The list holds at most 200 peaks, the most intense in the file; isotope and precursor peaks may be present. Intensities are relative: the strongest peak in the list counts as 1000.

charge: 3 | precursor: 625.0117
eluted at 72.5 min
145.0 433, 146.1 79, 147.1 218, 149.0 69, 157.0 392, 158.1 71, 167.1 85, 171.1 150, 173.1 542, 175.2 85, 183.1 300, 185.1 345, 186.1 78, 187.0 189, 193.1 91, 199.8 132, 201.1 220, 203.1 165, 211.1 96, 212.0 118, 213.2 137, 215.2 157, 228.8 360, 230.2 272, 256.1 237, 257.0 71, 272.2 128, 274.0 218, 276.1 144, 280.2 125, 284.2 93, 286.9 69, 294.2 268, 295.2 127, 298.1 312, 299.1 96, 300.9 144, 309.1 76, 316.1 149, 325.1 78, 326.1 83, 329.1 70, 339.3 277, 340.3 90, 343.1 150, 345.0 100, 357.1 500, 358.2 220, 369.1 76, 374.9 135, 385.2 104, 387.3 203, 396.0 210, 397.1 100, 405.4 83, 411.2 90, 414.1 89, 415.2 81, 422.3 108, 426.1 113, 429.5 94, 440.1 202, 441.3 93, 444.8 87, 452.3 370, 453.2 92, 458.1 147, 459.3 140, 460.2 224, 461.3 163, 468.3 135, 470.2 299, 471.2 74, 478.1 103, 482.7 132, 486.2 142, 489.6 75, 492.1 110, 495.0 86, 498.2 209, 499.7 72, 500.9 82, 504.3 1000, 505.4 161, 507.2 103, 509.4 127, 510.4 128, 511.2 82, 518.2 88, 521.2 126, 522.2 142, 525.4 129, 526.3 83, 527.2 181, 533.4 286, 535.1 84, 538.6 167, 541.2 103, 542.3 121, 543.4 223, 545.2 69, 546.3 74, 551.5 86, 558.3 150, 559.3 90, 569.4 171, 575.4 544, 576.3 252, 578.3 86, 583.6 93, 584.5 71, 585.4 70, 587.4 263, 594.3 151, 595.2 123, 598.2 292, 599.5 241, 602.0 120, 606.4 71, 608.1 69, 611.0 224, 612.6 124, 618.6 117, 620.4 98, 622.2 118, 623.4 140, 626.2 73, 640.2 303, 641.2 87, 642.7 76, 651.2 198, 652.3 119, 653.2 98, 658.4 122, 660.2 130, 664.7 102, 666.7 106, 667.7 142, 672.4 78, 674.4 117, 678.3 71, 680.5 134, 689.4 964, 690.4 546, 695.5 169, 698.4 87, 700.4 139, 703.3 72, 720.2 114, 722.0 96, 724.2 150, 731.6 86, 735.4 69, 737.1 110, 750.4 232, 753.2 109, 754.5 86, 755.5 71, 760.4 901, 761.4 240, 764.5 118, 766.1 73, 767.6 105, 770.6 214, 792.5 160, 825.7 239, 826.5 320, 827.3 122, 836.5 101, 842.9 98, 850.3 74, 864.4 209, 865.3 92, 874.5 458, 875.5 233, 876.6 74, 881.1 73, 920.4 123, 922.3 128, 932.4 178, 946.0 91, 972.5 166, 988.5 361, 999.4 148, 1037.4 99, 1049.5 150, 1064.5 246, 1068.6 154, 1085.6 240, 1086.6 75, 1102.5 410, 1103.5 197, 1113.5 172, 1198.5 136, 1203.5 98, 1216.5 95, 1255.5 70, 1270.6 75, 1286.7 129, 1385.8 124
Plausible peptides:
* TATTIVAINNNANAPIFK (very strong)
Modifications: none; Elemental formula: C83H137N23O26; Precursor error: +1.5 ppm; Share of listed intensity explained: 30%; Bond coverage: 14 of 17; Source protein: Rubredoxin (HMPREF0389_01462, D6GTM4); Protein's organism: Filifactor alocis; Residues the ladder does not order: T1-A2, T4-I5, P15-I16
Assigned peaks:
m/z 147.1: y1
m/z 294.2: y2
m/z 504.3: y4
m/z 575.4: y5
m/z 689.4: y6
m/z 760.4: y7
m/z 874.5: y8
m/z 988.5: y9
m/z 1102.5: y10
m/z 1286.7: y12
m/z 1385.8: y13
m/z 173.1: b2
m/z 274.0: b3
m/z 587.4: b6
m/z 658.4: b7
m/z 558.3: y5-NH3
m/z 672.4: y6-NH3
m/z 256.1: b3-H2O
m/z 357.1: b4-H2O
m/z 470.2: b5-H2O
m/z 145.0: a2
m/z 471.2: b5-H2O isotope
m/z 505.4: y4 isotope
m/z 576.3: y5 isotope
m/z 690.4: y6 isotope
m/z 761.4: y7 isotope
m/z 875.5: y8 isotope
m/z 1103.5: y10 isotope

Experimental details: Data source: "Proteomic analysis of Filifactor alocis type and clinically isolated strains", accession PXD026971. The sample was taken from Filifactor alocis. Digestion was done with trypsin. Instrument: Orbitrap Fusion (fragmentation by HCD). Fragments were measured at unit resolution, so match them within 0.5 m/z.